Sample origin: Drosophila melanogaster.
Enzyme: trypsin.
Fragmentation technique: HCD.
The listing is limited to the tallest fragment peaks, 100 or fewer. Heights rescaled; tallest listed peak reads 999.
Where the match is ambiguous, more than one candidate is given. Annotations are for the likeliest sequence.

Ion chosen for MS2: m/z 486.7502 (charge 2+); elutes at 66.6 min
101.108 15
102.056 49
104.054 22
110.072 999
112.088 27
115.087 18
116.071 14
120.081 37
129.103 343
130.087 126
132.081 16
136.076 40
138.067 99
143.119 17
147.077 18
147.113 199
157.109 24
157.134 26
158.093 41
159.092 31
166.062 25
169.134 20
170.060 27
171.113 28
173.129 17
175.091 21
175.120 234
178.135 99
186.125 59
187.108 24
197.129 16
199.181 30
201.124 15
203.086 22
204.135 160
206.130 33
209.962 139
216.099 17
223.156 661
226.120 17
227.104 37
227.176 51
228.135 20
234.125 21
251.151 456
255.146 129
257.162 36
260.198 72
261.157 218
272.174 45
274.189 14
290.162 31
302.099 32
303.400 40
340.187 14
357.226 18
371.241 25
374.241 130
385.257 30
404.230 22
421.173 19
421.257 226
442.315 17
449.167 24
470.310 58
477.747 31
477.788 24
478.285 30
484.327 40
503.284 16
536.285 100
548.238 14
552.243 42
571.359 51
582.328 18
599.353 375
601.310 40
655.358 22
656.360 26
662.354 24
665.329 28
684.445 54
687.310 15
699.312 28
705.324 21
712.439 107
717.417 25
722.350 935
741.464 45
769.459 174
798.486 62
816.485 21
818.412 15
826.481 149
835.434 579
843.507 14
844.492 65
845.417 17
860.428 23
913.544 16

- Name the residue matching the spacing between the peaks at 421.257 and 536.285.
  The gap is 115.028, which matches aspartate (D), residue mass 115.027.

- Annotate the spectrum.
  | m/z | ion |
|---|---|
| 175.120 | y(1) |
| 274.189 | y(2) |
| 421.257 | y(3) |
| 536.285 | y(4) |
| 665.329 | y(5) |
| 722.350 | y(6) |
| 835.434 | y(7) |
| 251.151 | b(2) |
| 552.243 | b(5) |
| 699.312 | b(6) |
| 157.109 | y(1)-H2O |
| 158.093 | y(1)-NH3 |
| 257.162 | y(2)-NH3 |
| 404.230 | y(3)-NH3 |
| 705.324 | y(6)-NH3 |
| 818.412 | y(7)-NH3 |
| 290.162 | b(3)-H2O |
| 223.156 | a(2) |
| 477.747 | parent-H2O 2+ |
| 143.119 | LG-CO internal |
| 171.113 | LG internal |
| 302.099 | GED internal |
| 449.167 | GEDF internal |
| 102.056 | immonium E |
| 110.072 | immonium H |
| 112.088 | immonium R-NH3 |
| 120.081 | immonium F |

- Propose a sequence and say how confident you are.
  HLGEDFVR
Assignment confidence: 0.99

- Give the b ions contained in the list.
  b2, b5 and b6.